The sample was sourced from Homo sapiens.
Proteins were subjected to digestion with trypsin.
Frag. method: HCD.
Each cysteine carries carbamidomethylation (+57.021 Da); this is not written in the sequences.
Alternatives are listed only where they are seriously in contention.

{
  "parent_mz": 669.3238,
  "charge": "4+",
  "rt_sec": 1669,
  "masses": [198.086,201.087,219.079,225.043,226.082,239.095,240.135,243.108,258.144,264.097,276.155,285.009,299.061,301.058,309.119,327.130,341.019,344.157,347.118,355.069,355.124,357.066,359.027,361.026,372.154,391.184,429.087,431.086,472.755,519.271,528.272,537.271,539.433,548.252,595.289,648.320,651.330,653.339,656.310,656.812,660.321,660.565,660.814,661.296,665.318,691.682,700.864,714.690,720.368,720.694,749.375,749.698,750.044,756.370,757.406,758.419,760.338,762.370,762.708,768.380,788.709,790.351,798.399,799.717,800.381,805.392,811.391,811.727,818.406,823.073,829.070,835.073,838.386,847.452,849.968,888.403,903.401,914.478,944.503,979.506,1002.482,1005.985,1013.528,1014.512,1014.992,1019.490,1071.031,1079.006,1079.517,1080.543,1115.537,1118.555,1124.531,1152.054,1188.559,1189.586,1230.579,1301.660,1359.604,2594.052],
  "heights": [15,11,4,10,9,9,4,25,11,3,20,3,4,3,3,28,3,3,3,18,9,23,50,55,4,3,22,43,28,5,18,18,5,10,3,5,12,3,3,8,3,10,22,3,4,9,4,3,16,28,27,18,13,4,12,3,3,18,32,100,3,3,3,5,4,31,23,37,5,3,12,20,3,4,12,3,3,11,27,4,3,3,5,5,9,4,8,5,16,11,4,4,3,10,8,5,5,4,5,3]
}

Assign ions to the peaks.
y2 +EK = 276.155; y3 +N(+0.98) = 391.184; y4 +K = 519.271; y5 +E = 648.320; y7 +AK = 847.452; y8 +P = 944.503; y8++ = 472.755; y9++ +E = 537.271; y10 +D = 1188.559; y11 +I = 1301.660; y11++ = 651.330; y12++ +V = 700.864; y13++ +L = 757.406; y15++ +GK = 849.968; y16++ +E = 914.478; y19+++ +SDE = 720.368; y20+++ +S = 749.375; y21++ +G = 1152.054; y21+++ = 768.380; y22+++ +E = 811.391; y23+++ +A = 835.073; b3 +GNA = 243.108; b4 +E = 372.154; b23+++ = 800.381; y2-H2O = 258.144; y9-H2O++ = 528.272; y19-H2O++ = 1071.031; b3-NH3 = 226.082; b4-NH3 = 355.124; a4 = 344.157; internal-GSSD = 347.118; y22+++ isotope = 811.727

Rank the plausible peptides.
GNAEGSSDEEGKLVIDEPAKEKN(+0.98)EK [99%]

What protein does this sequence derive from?
Hepatoma-derived growth factor (HDGF, P51858), residues 127 to 151.